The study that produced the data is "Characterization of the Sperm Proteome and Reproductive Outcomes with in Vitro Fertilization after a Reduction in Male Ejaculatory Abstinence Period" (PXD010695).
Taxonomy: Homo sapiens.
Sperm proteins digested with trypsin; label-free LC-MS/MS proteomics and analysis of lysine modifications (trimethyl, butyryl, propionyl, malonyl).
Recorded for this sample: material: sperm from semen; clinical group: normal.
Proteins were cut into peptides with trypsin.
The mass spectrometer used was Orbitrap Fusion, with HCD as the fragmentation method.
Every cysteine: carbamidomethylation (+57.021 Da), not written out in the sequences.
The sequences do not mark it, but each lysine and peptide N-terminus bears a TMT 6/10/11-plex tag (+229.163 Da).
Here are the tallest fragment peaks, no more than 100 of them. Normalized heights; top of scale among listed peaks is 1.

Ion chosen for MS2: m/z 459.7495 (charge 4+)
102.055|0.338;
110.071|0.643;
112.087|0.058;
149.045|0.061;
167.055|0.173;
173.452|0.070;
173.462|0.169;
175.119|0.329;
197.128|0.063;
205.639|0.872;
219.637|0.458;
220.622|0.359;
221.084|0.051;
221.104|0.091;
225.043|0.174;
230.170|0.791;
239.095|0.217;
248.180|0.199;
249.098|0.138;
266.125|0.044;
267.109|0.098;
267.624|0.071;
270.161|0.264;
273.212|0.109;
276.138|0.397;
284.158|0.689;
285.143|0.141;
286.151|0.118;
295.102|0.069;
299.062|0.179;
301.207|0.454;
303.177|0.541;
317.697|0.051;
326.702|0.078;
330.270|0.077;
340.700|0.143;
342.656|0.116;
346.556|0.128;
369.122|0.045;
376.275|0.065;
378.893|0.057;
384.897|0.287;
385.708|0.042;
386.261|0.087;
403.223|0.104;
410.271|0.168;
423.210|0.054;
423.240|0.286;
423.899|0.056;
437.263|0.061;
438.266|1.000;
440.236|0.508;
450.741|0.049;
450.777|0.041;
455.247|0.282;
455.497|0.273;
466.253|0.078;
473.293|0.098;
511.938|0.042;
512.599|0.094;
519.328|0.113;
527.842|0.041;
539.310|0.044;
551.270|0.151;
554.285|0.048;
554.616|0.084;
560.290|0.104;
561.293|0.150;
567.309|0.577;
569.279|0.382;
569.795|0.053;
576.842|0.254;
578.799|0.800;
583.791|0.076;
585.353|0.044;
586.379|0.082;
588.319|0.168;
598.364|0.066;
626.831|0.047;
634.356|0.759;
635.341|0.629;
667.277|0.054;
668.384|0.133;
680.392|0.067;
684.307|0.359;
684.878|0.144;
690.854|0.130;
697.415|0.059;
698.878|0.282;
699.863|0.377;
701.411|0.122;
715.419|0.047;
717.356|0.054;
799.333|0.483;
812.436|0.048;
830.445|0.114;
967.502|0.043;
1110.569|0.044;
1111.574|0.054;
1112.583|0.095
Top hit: AHELKDDEHQR
Match probability: 99%
Chemical formula: C72[13C]8H128N22[15N]2O25
Precursor error: -0.1 ppm
Share of listed intensity explained: 75%
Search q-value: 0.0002
Source protein: AFG1-like ATPase (AFG1L, Q8WV93)
Precursor neutral mass: 1834.969 Da
Ion assignments: 102.06 imm E, 110.07 imm H, 112.09 imm R-NH3, 175.12 y1, 219.64 b2(2+), 220.62 y3(2+), 230.17 cleaved tag, 249.10 int(HE-H2O), 266.13 int(HQ), 267.11 int(HE), 273.21 a1, 276.14 y4-H2O(2+), 284.16 b3(2+), 285.14 y4(2+), 286.15 y2-NH3, 301.21 b1, 303.18 y2, 340.70 b4(2+), 342.66 y5(2+), 346.56 b5(3+), 384.90 b6(3+), 410.27 a2, 423.21 y3-NH3, 423.24 b7(3+), 423.90 y8(3+), 438.27 b2, 440.24 y3, 455.25 parent-H2O(4+), 455.50 parent-NH3(4+), 466.25 b8(3+), 473.29 int(KD), 511.94 b9(3+), 512.60 y10(3+), 519.33 b5(2+), 539.31 a3, 551.27 y4-H2O, 567.31 b3, 569.28 y4, 569.80 y7-H2O(2+), 576.84 b6(2+), 578.80 y7(2+), 586.38 int(LKD), 588.32 int(KDD), 626.83 y8-NH3(2+), 634.36 b7(2+), 635.34 y8(2+), 667.28 y5-NH3, 680.39 b4, 684.31 y5, 690.85 y9-H2O(2+), 698.88 b8(2+), 699.86 y9(2+), 715.42 int(ELKD), 717.36 int(KDDE), 799.33 y6